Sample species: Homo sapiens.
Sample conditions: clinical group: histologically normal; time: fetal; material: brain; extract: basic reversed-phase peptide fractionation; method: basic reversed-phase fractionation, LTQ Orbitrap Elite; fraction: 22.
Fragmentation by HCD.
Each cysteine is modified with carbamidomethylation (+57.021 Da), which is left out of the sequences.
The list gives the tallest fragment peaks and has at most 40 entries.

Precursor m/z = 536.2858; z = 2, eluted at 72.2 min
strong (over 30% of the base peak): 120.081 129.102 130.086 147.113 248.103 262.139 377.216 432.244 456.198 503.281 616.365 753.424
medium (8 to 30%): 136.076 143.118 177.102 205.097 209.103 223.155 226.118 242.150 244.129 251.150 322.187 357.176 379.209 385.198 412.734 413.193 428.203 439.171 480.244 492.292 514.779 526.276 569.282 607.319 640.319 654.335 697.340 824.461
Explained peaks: 120.081 = imm F, 262.139 = y2, 147.113 = y1, 503.281 = y5, 456.198 = b4, 616.365 = y6, 129.102 = y1-H2O, 130.086 = y1-NH3, 248.103 = b2, 377.216 = y7^2+, 753.424 = y7, 432.244 = y4, 251.150 = int. HL, 569.282 = b5, 697.340 = b7, 428.203 = a4, 209.103 = int. AH, 322.187 = int. AHL, 824.461 = y8, 412.734 = y8^2+, 223.155 = int. HL-CO, 640.319 = b6, 244.129 = y2-H2O, 242.150 = int. LAG, 357.176 = int. AGLD, 379.209 = int. HLAG
First choice: (+43.01)-GFAHLAGLDK
Assignment confidence: 99%
Chemical formula: C48H74N14O14; Monoisotopic mass: 1070.5509 Da; Share of listed intensity explained: 83%; Bonds covered: 8 of 9; Residues whose order the peaks leave open: G1-F2